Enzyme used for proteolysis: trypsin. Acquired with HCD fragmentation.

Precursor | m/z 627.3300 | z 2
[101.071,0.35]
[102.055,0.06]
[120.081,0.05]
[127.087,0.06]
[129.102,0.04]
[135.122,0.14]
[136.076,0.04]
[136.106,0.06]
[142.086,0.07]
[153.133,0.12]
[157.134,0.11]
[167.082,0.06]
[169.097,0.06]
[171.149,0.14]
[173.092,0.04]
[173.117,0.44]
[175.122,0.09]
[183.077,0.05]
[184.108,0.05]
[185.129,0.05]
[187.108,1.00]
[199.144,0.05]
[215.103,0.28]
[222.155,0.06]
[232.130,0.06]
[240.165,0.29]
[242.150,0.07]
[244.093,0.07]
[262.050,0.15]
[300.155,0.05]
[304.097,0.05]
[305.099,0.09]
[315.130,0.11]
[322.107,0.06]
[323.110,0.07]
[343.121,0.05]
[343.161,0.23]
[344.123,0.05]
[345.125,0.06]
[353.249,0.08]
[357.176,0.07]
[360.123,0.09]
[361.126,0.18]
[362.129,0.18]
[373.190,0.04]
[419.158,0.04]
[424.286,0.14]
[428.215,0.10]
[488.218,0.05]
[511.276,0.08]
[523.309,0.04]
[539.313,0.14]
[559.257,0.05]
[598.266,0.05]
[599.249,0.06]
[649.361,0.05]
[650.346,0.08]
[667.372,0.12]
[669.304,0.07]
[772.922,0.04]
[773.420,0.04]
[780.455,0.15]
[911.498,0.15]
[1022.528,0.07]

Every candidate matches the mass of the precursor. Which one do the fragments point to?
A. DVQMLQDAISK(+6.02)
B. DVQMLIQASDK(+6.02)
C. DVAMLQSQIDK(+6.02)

A, which is DVQMLQDAISK(+6.02). Looking at matched b and y ions, we get 10 for A, 6 for B and 2 for C.

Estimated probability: 0.99
Peak assignments:
101.071	Imm-Q
135.122	y1-H2O
136.106	y1-NH3
153.133	y1
157.134	AI-CO internal
185.129	AI internal
187.108	a2
215.103	b2
222.155	y2-H2O
240.165	y2
242.150	LQ internal
244.093	QD internal
300.155	DAI internal
315.130	QDA internal
343.161	b3
353.249	y3
357.176	LQD internal
373.190	QML internal
424.286	y4
428.215	LQDA internal
488.218	MLQD internal
511.276	y9-H2O++
539.313	y5
649.361	y6-H2O
650.346	y6-NH3
667.372	y6
780.455	y7
911.498	y8
1022.528	y9-NH3